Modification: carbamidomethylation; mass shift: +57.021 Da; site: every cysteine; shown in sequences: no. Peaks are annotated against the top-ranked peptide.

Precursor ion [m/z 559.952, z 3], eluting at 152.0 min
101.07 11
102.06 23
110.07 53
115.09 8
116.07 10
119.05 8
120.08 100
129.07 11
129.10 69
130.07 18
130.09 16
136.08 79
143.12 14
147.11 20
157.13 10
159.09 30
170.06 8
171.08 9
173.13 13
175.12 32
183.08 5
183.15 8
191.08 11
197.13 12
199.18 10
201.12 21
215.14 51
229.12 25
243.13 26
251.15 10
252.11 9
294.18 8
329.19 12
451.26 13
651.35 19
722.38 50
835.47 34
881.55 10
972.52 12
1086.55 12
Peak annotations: 175.12 -> y1 | 451.26 -> y3 | 651.35 -> y5 | 722.38 -> y6 | 835.47 -> y7 | 972.52 -> y8 | 1086.55 -> y9 | 243.13 -> b2 | 215.14 -> a2 | 251.15 -> int. HL | 252.11 -> int. NH | 102.06 -> immonium E | 110.07 -> immonium H | 136.08 -> immonium Y | 159.09 -> immonium W
Interpretation: LEYWNHLAAELYR
Probability correct: 99%
Not ruled out: n/a
Formula: C79H112N20O21; Calculated mass: 1676.8311 Da; Share of listed intensity explained: 50%; Bond coverage: 8 of 12; Precursor neutral mass: 1676.834 Da; Order not shown by the fragments: L1-E2, Y3-W4, A9-E10, L11-Y12

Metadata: Source organism: Homo sapiens. Experimental condition: material: primary fibroblasts; treatment: untreated control; extract: cytoplasmic fraction; method: LC-MS/MS data-dependent, Q Exactive, label-free. Fragmented by HCD.